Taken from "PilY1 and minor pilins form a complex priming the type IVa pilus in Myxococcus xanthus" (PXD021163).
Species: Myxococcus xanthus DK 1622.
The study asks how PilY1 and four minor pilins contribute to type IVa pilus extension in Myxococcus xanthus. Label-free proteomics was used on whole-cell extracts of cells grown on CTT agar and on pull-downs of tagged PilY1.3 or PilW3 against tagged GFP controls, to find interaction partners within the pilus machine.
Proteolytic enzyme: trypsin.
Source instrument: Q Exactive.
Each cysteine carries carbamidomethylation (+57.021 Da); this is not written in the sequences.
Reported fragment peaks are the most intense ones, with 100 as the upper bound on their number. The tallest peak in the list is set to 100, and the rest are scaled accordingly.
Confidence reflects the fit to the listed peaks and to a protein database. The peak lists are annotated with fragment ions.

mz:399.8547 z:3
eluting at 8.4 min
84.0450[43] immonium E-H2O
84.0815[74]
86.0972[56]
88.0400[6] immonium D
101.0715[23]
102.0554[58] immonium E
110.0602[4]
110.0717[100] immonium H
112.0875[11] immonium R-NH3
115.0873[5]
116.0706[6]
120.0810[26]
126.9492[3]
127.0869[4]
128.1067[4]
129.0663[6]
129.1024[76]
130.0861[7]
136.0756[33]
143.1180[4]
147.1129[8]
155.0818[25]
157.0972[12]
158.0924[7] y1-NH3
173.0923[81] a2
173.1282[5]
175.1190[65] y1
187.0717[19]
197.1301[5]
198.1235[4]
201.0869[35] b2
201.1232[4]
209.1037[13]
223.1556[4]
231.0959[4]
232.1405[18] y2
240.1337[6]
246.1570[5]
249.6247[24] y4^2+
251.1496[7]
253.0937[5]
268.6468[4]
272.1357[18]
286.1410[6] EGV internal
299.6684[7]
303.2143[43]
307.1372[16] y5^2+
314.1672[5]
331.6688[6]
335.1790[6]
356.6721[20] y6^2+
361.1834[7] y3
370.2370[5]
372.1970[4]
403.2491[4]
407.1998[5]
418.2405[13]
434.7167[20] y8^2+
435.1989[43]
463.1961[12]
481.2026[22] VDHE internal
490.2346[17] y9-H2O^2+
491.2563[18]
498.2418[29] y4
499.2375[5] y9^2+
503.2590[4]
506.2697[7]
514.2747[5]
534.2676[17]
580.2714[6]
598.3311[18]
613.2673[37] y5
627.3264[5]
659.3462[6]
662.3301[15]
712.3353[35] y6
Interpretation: AEEGVVDHEGR
Certainty: near certain
Close rivals: -
PTMs: none; Calculated mass: 1196.5422 Da; Intensity explained: 47%; Precursor neutral mass: 1196.542 Da; Residues whose order the peaks leave open: A1-E2, G4-V5
Another precursor seems to contribute: RDYVPM(ox)DKR, 3+, precursor 399.20. Ions: b2 272.1357, y2 303.2143, y3 418.2405, b3 435.1989, b4 534.2676, y5 662.3301